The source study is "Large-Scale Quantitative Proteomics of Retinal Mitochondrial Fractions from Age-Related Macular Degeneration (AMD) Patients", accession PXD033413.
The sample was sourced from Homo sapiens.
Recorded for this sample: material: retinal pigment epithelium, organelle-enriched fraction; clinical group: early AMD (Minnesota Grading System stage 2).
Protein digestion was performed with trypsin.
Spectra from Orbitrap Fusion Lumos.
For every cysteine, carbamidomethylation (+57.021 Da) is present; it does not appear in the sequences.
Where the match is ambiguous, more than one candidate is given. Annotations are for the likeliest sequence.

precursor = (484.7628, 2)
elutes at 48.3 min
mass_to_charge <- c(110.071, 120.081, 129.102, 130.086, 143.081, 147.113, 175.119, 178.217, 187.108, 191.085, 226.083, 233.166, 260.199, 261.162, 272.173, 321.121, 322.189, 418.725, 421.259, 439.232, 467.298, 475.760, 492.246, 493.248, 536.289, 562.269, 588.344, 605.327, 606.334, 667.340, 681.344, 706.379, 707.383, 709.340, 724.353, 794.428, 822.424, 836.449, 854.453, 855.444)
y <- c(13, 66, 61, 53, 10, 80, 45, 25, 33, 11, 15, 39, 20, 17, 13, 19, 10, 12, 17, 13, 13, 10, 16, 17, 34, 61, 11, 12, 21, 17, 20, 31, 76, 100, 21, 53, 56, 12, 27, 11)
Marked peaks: 147.113: y1 +K; 260.199: y2 +L; 562.269: b4; 709.340: b5 +F; 822.424: b6 +L; 129.102: y1-H2O; 130.086: y1-NH3; 681.344: a5; 794.428: a6; 475.760: parent-H2O++; 120.081: immonium F
Best match: ERFEFLK
Confidence: likely
Measured neutral mass: 967.511 Da